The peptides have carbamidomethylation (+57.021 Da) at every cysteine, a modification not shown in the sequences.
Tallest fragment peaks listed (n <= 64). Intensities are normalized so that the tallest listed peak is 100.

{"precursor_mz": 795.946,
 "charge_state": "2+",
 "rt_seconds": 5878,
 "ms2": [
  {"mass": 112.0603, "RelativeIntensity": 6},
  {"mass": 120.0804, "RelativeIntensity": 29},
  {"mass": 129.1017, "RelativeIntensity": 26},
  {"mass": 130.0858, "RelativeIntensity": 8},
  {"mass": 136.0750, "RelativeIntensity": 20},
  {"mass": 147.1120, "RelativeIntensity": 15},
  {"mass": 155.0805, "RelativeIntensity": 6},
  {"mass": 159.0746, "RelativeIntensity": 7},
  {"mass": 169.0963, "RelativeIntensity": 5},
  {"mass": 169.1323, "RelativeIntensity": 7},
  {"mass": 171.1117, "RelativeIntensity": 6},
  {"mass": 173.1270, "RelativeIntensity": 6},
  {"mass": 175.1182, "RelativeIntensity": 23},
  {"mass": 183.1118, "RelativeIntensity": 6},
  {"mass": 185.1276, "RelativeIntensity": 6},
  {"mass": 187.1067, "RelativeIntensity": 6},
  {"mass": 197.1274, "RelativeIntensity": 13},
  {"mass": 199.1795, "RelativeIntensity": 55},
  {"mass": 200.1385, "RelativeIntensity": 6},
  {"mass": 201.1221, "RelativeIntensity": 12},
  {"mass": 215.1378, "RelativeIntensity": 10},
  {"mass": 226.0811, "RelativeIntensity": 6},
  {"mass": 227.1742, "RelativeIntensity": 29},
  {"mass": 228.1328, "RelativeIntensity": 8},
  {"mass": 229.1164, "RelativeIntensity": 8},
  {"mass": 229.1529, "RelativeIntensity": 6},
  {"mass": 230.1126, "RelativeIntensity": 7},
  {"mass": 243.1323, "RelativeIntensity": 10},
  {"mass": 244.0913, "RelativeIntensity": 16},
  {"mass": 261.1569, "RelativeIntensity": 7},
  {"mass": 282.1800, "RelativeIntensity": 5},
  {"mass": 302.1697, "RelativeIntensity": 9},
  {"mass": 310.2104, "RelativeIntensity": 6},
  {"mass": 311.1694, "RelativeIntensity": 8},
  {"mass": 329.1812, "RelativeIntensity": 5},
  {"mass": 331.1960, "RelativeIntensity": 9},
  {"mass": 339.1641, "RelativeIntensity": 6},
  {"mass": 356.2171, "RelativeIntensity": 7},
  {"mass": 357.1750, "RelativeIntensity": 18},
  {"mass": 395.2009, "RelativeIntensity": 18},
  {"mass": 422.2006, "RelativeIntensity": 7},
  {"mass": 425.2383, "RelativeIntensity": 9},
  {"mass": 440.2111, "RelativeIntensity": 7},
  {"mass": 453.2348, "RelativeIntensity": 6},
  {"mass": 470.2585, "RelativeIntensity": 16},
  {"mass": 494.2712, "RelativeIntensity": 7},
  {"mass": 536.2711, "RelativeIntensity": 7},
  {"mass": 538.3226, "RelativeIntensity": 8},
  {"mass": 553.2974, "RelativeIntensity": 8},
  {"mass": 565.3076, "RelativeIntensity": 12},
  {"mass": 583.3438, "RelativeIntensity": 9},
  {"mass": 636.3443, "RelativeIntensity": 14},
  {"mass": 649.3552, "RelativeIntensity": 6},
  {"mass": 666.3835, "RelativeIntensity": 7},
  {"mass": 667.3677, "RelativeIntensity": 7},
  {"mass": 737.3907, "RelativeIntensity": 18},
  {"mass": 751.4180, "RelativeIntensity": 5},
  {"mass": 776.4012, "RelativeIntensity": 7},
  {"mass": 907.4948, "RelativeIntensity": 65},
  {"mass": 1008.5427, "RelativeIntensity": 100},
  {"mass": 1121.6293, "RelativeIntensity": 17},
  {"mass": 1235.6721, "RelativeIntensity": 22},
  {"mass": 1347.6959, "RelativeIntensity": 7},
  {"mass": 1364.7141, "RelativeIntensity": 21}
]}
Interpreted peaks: 175.1182 y1 | 395.2009 y3 | 494.2712 y4 | 565.3076 y5 | 636.3443 y6 | 737.3907 y7 | 907.4948 y9 | 1008.5427 y10 | 1121.6293 y11 | 1235.6721 y12 | 1364.7141 y13 | 227.1742 b2 | 356.2171 b3 | 470.2585 b4 | 583.3438 b5 | 776.4012 y8-H2O | 1347.6959 y13-NH3 | 453.2348 b4-NH3 | 666.3835 b6-H2O | 667.3677 b6-NH3 | 199.1795 a2 | 159.0746 internal GT | 171.1117 internal LG | 197.1274 internal IT-H2O | 200.1385 internal NI-CO | 215.1378 internal IT | 226.0811 internal EN-H2O | 228.1328 internal NI | 230.1126 internal GTA | 243.1323 internal IE | 244.0913 internal EN | 311.1694 internal NIT-H2O | 329.1812 internal NIT | 339.1641 internal IEN-H2O | 357.1750 internal IEN | 136.0750 Imm-Y
Match: LIENITLGTAAVGYR
ID confidence: very strong, 99%
Close rivals: none
Mods: none; Calculated mass: 1589.8777 Da; Share of listed intensity explained: 72%; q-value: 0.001; Measured neutral mass: 1589.877 Da; Residues whose order the peaks leave open: L7-G8, G13-Y14

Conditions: Protein cleavage by trypsin. Instrument: Q Exactive Plus (fragmentation by HCD).